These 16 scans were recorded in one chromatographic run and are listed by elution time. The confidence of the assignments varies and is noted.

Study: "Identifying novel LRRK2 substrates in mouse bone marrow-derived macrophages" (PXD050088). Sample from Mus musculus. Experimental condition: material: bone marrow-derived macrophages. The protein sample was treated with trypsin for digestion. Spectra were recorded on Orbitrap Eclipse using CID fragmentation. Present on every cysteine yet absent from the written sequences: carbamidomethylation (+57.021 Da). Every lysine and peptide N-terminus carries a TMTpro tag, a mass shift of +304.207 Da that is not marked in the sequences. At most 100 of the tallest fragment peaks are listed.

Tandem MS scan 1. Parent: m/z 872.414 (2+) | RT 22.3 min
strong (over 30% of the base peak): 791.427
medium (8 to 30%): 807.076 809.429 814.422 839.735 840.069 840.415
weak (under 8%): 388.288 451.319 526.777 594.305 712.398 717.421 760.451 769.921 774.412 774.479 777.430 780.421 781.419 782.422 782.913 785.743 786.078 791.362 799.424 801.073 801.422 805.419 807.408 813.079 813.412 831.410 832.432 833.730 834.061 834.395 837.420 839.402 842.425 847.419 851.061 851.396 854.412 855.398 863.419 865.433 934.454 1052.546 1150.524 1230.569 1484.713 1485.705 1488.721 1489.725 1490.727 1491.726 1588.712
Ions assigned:
- 451.319: y1
- 712.398: y3
- 1150.524: y6
- 594.305: b3
- 865.433: b5
- 781.419: y4-98
- 1052.546: y6-98
- 526.777: y6-98(2+)
- 847.419: b5-18
- 934.454: b6-98
- 840.415: prec-64(2+)
Leading candidate: SSDRDS(ph)M(ox)NK, 0.90
Bonds covered: 4 of 8
Residues the ladder does not order: S1-D3, R4-D5, M7-N8

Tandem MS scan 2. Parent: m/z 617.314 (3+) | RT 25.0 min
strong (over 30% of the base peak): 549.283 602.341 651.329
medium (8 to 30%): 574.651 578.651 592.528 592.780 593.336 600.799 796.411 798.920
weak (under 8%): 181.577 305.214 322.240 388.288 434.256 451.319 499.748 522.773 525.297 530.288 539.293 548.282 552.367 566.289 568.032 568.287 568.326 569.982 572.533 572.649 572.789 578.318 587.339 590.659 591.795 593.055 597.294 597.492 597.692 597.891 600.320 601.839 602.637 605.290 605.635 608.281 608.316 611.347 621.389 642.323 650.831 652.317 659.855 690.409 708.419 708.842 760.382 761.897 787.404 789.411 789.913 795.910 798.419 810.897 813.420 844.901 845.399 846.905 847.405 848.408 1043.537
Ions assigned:
- 451.319: y1
- 552.367: y2
- 651.329: y8(2+)
- 708.842: y9(2+)
- 434.256: b1
- 549.283: b2
- 760.382: b4
- 522.773: b6(2+)
- 566.289: b7(2+)
- 621.389: y3-98
- 708.419: y4-98
- 602.341: y8-98(2+)
- 642.323: y8-18(2+)
- 659.855: y9-98(2+)
- 600.799: b8-98(2+)
- 305.214: cleaved tag
Leading candidate: EDPNQRSS(ph)TK, 0.80; alternatively EDPNQRS(ph)STK, 0.15
Source protein: SEC24 homolog B, COPII coat complex component (Sec24b, Q80ZX0)
Position in protein: 810-819
Protein's organism: Mus musculus

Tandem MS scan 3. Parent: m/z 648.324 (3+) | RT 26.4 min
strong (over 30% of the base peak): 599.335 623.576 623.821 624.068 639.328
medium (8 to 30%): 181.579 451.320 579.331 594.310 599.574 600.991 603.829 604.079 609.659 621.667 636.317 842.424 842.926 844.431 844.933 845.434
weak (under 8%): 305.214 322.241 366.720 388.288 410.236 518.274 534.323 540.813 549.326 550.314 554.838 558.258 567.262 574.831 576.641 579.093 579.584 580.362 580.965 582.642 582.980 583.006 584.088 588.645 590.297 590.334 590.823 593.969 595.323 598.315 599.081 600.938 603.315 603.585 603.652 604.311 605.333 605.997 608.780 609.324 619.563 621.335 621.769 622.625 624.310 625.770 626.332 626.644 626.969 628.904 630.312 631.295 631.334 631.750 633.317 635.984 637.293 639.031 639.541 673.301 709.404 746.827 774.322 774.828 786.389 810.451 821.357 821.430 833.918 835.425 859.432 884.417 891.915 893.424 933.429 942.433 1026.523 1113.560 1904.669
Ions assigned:
- 451.320: y1
- 580.362: y2
- 709.404: y3
- 810.451: y4
- 1026.523: y6
- 1113.560: y7
- 567.262: b7(2+)
- 746.827: b10(2+)
- 366.720: b4-98(2+)
- 410.236: b5-98(2+)
- 518.274: b7-98(2+)
- 558.258: b7-18(2+)
- 608.780: b8-18(2+)
- 633.317: b9-98(2+)
- 673.301: b9-18(2+)
- 305.214: cleaved tag
Leading candidate: TRTS(ph)SSETEEK, 0.60; alternatively TRT(ph)SSSETEEK, 0.15; alternatively T(ph)RTSSSETEEK, 0.15
Source protein: CD2-associated protein (Cd2ap, Q9JLQ0)
Position in protein: 229-239
Protein's organism: Mus musculus

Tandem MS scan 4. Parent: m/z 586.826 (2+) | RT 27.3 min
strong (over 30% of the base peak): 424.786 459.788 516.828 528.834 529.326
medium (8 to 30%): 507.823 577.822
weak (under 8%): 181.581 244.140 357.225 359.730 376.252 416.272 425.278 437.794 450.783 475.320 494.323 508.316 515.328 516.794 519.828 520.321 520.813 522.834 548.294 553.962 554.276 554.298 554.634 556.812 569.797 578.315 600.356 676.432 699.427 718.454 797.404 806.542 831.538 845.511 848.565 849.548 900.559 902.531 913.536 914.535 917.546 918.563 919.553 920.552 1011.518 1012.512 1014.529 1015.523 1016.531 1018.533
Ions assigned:
- 797.404: y6
- 376.252: b1
- 475.320: b2
- 718.454: b4
- 359.730: b4(2+)
- 831.538: b5
- 416.272: b5(2+)
- 244.140: y2-98
- 357.225: y3-98
- 600.356: y5-98
- 699.427: y6-98
- 900.559: b6-98
- 450.783: b6-98(2+)
- 577.822: prec-18(2+)
- 578.315: prec-17(2+)
Leading candidate: AVSRLS(ph)R, 0.90
Bonds covered: 4 of 6
Residues the ladder does not order: S3-R4, S6-R7

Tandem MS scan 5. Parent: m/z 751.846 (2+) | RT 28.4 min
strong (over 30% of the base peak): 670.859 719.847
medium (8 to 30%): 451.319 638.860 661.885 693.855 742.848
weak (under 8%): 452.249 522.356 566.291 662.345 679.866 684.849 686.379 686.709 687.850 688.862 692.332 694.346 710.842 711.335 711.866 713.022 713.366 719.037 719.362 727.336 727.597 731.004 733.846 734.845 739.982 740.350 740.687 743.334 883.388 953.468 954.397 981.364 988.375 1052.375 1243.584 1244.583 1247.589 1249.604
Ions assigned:
- 451.319: y1
- 452.249: b1
- 566.291: b2
- 1052.375: b6
- 953.468: y6-98
- 692.332: b4-98
- 954.397: b6-98
- 988.375: b6-64
- 719.847: prec-64(2+)
- 742.848: prec-18(2+)
- 743.334: prec-17(2+)
Leading candidate: M(ox)NGS(ph)M(ox)DK, 0.90
Bonds covered: 3 of 6
Source protein: Volume-regulated anion channel subunit LRRC8A (Lrrc8a, Q80WG5)
Position in protein: 190-196
Protein's organism: Mus musculus
Residues the ladder does not order: G3-D6

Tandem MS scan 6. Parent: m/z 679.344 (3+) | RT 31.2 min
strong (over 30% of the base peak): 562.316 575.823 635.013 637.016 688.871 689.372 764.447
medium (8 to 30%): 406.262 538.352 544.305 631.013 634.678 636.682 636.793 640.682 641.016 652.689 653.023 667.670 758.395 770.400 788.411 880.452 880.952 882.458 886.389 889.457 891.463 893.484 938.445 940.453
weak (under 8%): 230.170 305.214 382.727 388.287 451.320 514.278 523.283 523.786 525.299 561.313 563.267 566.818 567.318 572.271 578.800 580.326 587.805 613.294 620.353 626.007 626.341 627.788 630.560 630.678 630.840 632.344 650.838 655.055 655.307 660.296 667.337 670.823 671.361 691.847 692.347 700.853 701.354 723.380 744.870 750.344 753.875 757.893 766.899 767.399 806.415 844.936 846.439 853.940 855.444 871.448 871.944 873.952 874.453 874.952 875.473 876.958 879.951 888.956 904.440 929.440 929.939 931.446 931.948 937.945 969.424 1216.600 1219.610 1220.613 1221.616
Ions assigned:
- 451.320: y1
- 538.352: y2
- 764.447: y4
- 382.727: y4(2+)
- 893.484: y5
- 525.299: y6(2+)
- 575.823: y7(2+)
- 688.871: y9(2+)
- 406.262: b1
- 660.296: b3
- 886.389: b5
- 572.271: b7(2+)
- 636.793: b8(2+)
- 875.473: y5-18
- 566.818: y7-18(2+)
- 723.380: y10-98(2+)
- 766.899: y11-98(2+)
- 562.316: b3-98
- 788.411: b5-98
- 889.457: b6-98
- 969.424: b6-18
- 523.283: b7-98(2+)
- 563.267: b7-18(2+)
- 587.805: b8-98(2+)
- 627.788: b8-18(2+)
- 700.853: b10-98(2+)
- 613.294: internal PETRE
- 305.214: cleaved tag
- 523.786: b7-98(2+) isotope
- 567.318: y7-18(2+) isotope
- 689.372: y9(2+) isotope
- 701.354: b10-98(2+) isotope
Leading candidate: TSS(ph)PETREPESK, 0.98
Bonds covered: 8 of 11
Source protein: Symplekin (Sympk, Q80X82)
Position in protein: 1274-1285
Protein's organism: Mus musculus
Residues the ladder does not order: S2-S3, P4-E5, P9-E10

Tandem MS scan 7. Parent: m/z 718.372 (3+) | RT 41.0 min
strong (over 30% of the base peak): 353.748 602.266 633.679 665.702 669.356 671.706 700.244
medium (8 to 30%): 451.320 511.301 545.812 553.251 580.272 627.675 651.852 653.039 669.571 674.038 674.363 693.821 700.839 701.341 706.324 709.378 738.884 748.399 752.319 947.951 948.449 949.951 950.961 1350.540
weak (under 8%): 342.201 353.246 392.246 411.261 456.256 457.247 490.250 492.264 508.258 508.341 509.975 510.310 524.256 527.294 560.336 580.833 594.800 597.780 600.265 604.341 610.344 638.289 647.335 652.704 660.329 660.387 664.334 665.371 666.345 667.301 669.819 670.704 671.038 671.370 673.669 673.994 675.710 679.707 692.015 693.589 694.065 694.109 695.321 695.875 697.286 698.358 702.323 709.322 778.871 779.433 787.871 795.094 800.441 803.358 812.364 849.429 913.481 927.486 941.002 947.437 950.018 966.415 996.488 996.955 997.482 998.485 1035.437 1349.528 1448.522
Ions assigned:
- 456.256: y4
- 342.201: y6(2+)
- 913.481: y8
- 457.247: y8(2+)
- 748.399: y13(2+)
- 392.246: b1
- 849.429: b12(2+)
- 560.336: b3-98
- 800.441: b12-98(2+)
- 941.002: b15-98(2+)
Leading candidate: SVS(ph)PLRSETEARPPSR, 0.85; alternatively other, 0.15
Bonds covered: 5 of 15
Residues the ladder does not order: V2-S3, P4-E8, T9-E10, A11-R12, P13-R16

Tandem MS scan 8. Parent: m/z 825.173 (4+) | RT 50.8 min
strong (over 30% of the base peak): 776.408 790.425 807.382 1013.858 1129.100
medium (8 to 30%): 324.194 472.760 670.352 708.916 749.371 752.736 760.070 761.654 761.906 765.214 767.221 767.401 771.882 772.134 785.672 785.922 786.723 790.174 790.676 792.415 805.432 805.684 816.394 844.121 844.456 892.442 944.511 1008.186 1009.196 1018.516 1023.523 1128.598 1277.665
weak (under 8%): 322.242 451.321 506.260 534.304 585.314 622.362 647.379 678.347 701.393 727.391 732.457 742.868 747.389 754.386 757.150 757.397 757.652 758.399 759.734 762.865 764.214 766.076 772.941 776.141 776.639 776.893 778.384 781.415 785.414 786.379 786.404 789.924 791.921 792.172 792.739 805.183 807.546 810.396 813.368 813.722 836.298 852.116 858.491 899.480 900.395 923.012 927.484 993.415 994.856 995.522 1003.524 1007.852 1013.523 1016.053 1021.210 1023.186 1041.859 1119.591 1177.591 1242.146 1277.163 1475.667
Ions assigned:
- 1177.591: y18(2+)
- 647.379: b3
- 324.194: b3(2+)
- 944.511: b6
- 472.760: b6(2+)
- 585.314: b8(2+)
- 678.347: b10(2+)
- 742.868: b11(2+)
- 778.384: b12(2+)
- 892.442: b14(2+)
- 844.121: b18(3+)
- 1041.859: b23(3+)
- 670.352: y6-98
- 708.916: y10-98(2+)
- 858.491: y13-98(2+)
- 923.012: y14-98(2+)
- 1128.598: y18-98(2+)
- 1277.163: y21-98(2+)
- 701.393: b4-17
- 927.484: b6-17
- 844.456: b18(3+) isotope
- 1129.100: y18-98(2+) isotope
- 1277.665: y21-98(2+) isotope
Leading candidate: ARDAPEPQGEEAVEGTRKPSLS(ph)ER, 0.55; alternatively ARDAPEPQGEEAVEGTRKPS(ph)LSER, 0.30; alternatively other, 0.15
Source protein: Lymphoid-restricted membrane protein (Irag2, Q3TVR1)
Position in protein: 424-447
Protein's organism: Mus musculus

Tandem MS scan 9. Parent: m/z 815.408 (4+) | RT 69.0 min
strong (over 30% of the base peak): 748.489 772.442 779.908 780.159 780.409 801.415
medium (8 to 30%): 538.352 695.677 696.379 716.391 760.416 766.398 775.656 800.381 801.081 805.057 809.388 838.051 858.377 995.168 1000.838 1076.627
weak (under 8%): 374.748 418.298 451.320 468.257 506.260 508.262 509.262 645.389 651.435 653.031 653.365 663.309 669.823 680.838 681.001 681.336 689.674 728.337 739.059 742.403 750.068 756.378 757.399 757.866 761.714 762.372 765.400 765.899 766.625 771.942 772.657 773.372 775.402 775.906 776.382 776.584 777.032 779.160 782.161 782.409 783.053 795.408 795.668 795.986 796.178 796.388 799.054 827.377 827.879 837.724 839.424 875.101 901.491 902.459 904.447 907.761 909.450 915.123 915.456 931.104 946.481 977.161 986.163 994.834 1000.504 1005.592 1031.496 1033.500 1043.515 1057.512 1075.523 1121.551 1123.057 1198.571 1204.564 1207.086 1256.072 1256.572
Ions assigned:
- 451.320: y1
- 538.352: y2
- 651.435: y3
- 748.489: y4
- 374.748: y4(2+)
- 1005.592: y7
- 1076.627: y8
- 772.442: y12(2+)
- 653.031: y15(3+)
- 739.059: y17(3+)
- 801.081: y19(3+)
- 839.424: y20(3+)
- 418.298: b1
- 728.337: b16(3+)
- 1256.072: b20(2+)
- 907.761: b22(3+)
- 645.389: b4-98
- 760.416: b5-98
- 946.481: b7-98
- 1075.523: b8-98
- 1204.564: b9-98
- 680.838: b10-98(2+)
- 809.388: b12-98(2+)
- 1207.086: b20-98(2+)
- 468.257: internal PRVD
- 653.365: y15(3+) isotope
- 801.415: y19(3+) isotope
- 1256.572: b20(2+) isotope
Leading candidate: LGTS(ph)DGEEERQEPRVDAGAEPISK, 0.70; alternatively LGT(ph)SDGEEERQEPRVDAGAEPISK, 0.30
Source protein: tRNA methyltransferase 10 homolog A (Trmt10a, Q8C1Z8)
Position in protein: 19-42
Protein's organism: Mus musculus

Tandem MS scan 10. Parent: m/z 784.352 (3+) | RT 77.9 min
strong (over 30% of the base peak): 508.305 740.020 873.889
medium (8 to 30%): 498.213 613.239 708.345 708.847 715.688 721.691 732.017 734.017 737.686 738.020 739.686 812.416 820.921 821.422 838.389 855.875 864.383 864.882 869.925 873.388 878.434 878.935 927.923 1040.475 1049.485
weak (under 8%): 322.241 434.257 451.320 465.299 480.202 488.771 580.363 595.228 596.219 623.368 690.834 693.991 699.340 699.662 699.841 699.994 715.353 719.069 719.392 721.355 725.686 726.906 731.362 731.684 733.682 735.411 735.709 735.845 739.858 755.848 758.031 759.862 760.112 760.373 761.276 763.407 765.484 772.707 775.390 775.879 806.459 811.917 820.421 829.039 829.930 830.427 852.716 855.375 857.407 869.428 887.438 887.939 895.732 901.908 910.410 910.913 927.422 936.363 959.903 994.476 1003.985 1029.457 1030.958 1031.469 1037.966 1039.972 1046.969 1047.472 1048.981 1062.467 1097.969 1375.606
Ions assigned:
- 498.213: y3
- 613.239: y4
- 708.345: y10(2+)
- 434.257: b1
- 936.363: b5
- 927.422: b12(2+)
- 480.202: y3-18
- 595.228: y4-18
- 699.340: y10-18(2+)
- 910.410: y14-98(2+)
- 838.389: b5-98
- 763.407: b10-98(2+)
- 820.921: b11-98(2+)
- 878.434: b12-98(2+)
- 1039.972: b14-98(2+)
- 699.841: y10-18(2+) isotope
- 708.847: y10(2+) isotope
- 821.422: b11-98(2+) isotope
- 878.935: b12-98(2+) isotope
- 910.913: y14-98(2+) isotope
- 927.923: b12(2+) isotope
- 1040.475: b14-98(2+) isotope
Leading candidate: EGS(ph)YDRYLRVDDYCR, 0.99
Bonds covered: 4 of 14
Source protein: Nuclear receptor coactivator 5 (Ncoa5, Q91W39)
Position in protein: 124-138
Protein's organism: Mus musculus
Residues the ladder does not order: G2-D5, R6-D11, Y13-R15

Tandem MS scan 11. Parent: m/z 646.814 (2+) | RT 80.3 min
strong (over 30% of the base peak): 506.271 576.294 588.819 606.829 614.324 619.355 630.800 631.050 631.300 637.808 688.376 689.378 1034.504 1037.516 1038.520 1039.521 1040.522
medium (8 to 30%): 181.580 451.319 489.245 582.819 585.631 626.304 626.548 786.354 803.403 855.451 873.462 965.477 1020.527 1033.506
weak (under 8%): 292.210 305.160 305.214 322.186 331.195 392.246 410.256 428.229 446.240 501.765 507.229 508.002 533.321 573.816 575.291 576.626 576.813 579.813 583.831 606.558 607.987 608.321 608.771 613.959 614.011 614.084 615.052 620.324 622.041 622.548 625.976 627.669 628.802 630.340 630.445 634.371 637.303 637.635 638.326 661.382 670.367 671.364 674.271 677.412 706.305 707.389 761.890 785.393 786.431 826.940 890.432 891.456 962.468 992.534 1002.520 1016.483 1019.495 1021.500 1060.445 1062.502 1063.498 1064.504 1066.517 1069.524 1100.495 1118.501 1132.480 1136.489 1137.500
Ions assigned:
- 322.186: y2
- 506.271: y4
- 619.355: y5
- 786.354: y6
- 392.246: b1
- 674.271: b3
- 1118.501: b7
- 305.160: y2-17
- 489.245: y4-17
- 688.376: y6-98
- 803.403: y7-98
- 576.294: b3-98
- 689.378: b4-98
- 786.431: b5-98
- 873.462: b6-98
- 1020.527: b7-98
- 1100.495: b7-18
- 637.808: prec-18(2+)
- 305.214: cleaved tag
Leading candidate: SDS(ph)LPSFR, 0.99
Bonds covered: 6 of 7
Source protein: Microtubule-associated serine/threonine-protein kinase 4 (Mast4, Q811L6)
Position in protein: 2515-2522
Protein's organism: Mus musculus
Residues the ladder does not order: P5-S6

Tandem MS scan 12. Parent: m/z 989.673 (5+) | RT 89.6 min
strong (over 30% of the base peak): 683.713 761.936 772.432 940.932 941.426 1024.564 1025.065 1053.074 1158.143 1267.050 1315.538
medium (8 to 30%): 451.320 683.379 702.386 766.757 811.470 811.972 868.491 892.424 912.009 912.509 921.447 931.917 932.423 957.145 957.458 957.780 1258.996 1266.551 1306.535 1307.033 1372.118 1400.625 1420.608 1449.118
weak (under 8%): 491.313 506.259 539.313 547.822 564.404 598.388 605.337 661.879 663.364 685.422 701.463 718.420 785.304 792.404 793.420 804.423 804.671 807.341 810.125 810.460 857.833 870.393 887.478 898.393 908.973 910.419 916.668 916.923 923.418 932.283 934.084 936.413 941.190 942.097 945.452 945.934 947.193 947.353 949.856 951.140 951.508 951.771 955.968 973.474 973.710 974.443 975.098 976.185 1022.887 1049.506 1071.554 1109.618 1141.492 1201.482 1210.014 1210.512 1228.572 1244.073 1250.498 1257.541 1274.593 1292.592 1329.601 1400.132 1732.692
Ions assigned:
- 451.320: y1
- 564.404: y2
- 701.463: y3
- 547.822: y6(2+)
- 605.337: y7(2+)
- 661.879: y8(2+)
- 718.420: y9(2+)
- 761.936: y10(2+)
- 811.470: y11(2+)
- 868.491: y12(2+)
- 912.009: y13(2+)
- 1024.564: y15(2+)
- 683.379: y15(3+)
- 1053.074: y16(2+)
- 702.386: y16(3+)
- 1109.618: y17(2+)
- 1158.143: y18(2+)
- 772.432: y18(3+)
- 810.125: y19(3+)
- 1071.554: y26(3+)
- 663.364: b4
- 792.404: b5
- 921.447: b6
- 1049.506: b7
- 1292.592: b9
- 1732.692: b13
- 1201.482: b19(2+)
- 1258.996: b20(2+)
- 1315.538: b21(2+)
- 1420.608: b23(2+)
- 1449.118: b24(2+)
- 539.313: y6-17(2+)
- 1210.014: b20-98(2+)
- 1266.551: b21-98(2+)
- 1306.535: b21-18(2+)
- 1307.033: b21-17(2+)
- 1400.132: b24-98(2+)
- 683.713: y15(3+) isotope
- 810.460: y19(3+) isotope
- 811.972: y11(2+) isotope
- 912.509: y13(2+) isotope
- 1025.065: y15(2+) isotope
- 1210.512: b20-98(2+) isotope
- 1267.050: b21-98(2+) isotope
- 1400.625: b24-98(2+) isotope
Leading candidate: GATEEEQQDS(ph)GSEPRGDEDDIPLGPQSNVSLLDQHQHLK, 0.50; alternatively GATEEEQQDSGS(ph)EPRGDEDDIPLGPQSNVSLLDQHQHLK, 0.45
Source protein: Probable ATP-dependent RNA helicase DDX41 (Ddx41, Q91VN6)
Position in protein: 57-95
Protein's organism: Mus musculus

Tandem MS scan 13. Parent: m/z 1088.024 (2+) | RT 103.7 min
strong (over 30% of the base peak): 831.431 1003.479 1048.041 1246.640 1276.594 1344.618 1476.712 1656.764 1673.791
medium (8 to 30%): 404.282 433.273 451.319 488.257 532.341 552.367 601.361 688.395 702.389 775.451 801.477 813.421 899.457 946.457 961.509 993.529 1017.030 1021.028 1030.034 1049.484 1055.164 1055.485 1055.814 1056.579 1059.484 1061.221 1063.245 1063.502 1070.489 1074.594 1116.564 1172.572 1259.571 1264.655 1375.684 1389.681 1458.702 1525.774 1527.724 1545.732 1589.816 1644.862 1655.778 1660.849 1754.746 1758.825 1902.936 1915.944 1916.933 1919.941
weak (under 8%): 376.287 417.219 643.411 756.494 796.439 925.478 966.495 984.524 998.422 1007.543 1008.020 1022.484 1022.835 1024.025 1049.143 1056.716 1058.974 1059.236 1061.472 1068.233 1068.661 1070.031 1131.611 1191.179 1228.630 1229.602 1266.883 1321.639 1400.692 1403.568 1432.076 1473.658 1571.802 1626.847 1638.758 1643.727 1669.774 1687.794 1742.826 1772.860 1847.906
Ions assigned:
- 417.219: y4
- 488.257: y5
- 702.389: y7
- 831.431: y8
- 946.457: y9
- 1003.479: y10
- 1116.564: y11
- 1276.594: y12
- 1389.681: y13
- 1476.712: y14
- 404.282: b1
- 532.341: b2
- 899.457: b5
- 1059.484: b6
- 1172.572: b7
- 1229.602: b8
- 1344.618: b9
- 1473.658: b10
- 1687.794: b12
- 1758.825: b13
- 813.421: y8-18
- 1259.571: y12-17
- 1458.702: y14-18
- 1545.732: y15-98
- 1673.791: y16-98
- 1754.746: y16-17
- 601.361: b3-98
- 688.395: b4-98
- 801.477: b5-98
- 961.509: b6-98
- 1074.594: b7-98
- 1131.611: b8-98
- 1246.640: b9-98
- 1375.684: b10-98
- 1589.816: b12-98
- 1669.774: b12-18
- 1660.849: b13-98
- 376.287: a1
Leading candidate: VQS(ph)SLCLGDETLAGGQR, 0.85; alternatively VQSS(ph)LCLGDETLAGGQR, 0.15
Bonds covered: 12 of 16
Source protein: Coiled-coil domain-containing protein 88B (Ccdc88b, Q4QRL3)
Position in protein: 1382-1398
Protein's organism: Mus musculus
Residues the ladder does not order: T11-L12, G14-R17

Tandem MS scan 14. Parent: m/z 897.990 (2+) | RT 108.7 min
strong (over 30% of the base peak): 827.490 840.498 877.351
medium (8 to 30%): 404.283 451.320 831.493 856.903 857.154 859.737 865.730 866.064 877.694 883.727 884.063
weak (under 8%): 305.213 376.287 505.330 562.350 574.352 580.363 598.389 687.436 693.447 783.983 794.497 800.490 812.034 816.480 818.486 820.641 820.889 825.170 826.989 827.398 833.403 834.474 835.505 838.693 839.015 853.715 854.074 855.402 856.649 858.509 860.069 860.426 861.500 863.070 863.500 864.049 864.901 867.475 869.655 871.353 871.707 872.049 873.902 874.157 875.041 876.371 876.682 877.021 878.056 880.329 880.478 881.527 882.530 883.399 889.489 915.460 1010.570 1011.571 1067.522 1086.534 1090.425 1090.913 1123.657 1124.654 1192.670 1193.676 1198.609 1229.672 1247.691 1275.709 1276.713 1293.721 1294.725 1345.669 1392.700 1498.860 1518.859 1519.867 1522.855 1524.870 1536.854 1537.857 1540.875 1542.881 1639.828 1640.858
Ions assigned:
- 451.320: y1
- 580.363: y2
- 693.447: y3
- 794.497: y4
- 881.527: y5
- 1010.570: y6
- 1123.657: y7
- 404.283: b1
- 505.330: b2
- 562.350: y2-18
- 1192.670: y8-98
- 1293.721: y9-98
- 574.352: b3-98
- 687.436: b4-98
- 816.480: b5-98
- 376.287: a1
- 305.213: cleaved tag
Leading candidate: VTS(ph)LESTLEK, 0.90
Bonds covered: 9 of 9
Residues the ladder does not order: none

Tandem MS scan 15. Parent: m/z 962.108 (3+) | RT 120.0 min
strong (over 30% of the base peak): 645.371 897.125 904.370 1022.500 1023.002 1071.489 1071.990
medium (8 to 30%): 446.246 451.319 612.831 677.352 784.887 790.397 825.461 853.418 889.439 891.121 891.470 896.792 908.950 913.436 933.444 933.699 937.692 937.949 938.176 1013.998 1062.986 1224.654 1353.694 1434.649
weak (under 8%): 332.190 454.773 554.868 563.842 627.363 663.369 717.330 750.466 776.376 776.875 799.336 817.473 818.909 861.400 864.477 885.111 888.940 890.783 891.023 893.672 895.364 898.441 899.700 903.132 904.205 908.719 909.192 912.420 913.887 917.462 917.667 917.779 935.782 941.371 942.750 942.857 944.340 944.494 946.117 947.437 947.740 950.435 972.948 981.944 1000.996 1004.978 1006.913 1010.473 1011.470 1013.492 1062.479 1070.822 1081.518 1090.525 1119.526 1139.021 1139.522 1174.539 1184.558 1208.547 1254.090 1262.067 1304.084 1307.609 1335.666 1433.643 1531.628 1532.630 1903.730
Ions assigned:
- 645.371: y5
- 1010.473: y8
- 1081.518: y9
- 1531.628: y13
- 663.369: b3
- 332.190: b3(2+)
- 446.246: b5(2+)
- 1224.654: b8
- 612.831: b8(2+)
- 1353.694: b9
- 677.352: b9(2+)
- 790.397: b11(2+)
- 818.909: b12(2+)
- 825.461: y7-98
- 1433.643: y13-98
- 717.330: y13-98(2+)
- 1062.479: y19-98(2+)
- 853.418: b13-98(2+)
- 888.940: b14-98(2+)
- 1071.489: b17-98(2+)
- 1062.986: y19-98(2+) isotope
- 1071.990: b17-98(2+) isotope
- 1434.649: y13-98 isotope
- 1532.630: y13 isotope
Leading candidate: RSDLDLGYEPEGS(ph)ASPT(ph)PPYLR, 0.85; alternatively RSDLDLGYEPEGS(ph)AS(ph)PTPPYLR, 0.05
Bonds covered: 9 of 21
Source protein: Axin-1 (Axin1, O35625)
Position in protein: 63-84
Protein's organism: Mus musculus
Residues the ladder does not order: R1-D3, L4-D5, L6-Y8, P10-E11, S15-T17, P18-R22

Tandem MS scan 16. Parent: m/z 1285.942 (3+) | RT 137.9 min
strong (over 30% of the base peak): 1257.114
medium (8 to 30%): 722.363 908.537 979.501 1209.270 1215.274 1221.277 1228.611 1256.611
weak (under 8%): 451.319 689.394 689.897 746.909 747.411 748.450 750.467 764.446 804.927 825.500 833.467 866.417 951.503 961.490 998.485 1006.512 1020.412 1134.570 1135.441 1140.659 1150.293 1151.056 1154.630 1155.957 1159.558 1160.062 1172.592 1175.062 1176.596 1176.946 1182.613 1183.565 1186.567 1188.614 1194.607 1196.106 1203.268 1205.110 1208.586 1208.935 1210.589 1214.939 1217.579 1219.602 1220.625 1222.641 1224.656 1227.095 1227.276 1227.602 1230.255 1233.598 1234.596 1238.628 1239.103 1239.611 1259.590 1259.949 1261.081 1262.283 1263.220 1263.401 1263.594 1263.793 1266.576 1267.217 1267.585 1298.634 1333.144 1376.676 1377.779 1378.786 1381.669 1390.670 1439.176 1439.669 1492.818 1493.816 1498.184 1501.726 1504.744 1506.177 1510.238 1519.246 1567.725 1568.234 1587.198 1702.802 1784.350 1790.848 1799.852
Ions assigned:
- 1377.779: y11
- 689.394: y11(2+)
- 1492.818: y12
- 746.909: y12(2+)
- 1159.558: y19(2+)
- 1256.611: y21(2+)
- 1567.725: y27(2+)
- 722.363: b5
- 866.417: b7
- 979.501: b8
- 1151.056: y19-17(2+)
- 961.490: b8-18
- 951.503: a8
- 689.897: y11(2+) isotope
- 747.411: y12(2+) isotope
- 1160.062: y19(2+) isotope
- 1378.786: y11 isotope
- 1493.816: y12 isotope
Leading candidate: SSGADGSLPST(ph)PPPPEEEEDDLYRQSLEIISR, 0.40; alternatively SSGADGSLPS(ph)TPPPPEEEEDDLYRQSLEIISR, 0.20; alternatively other, 0.40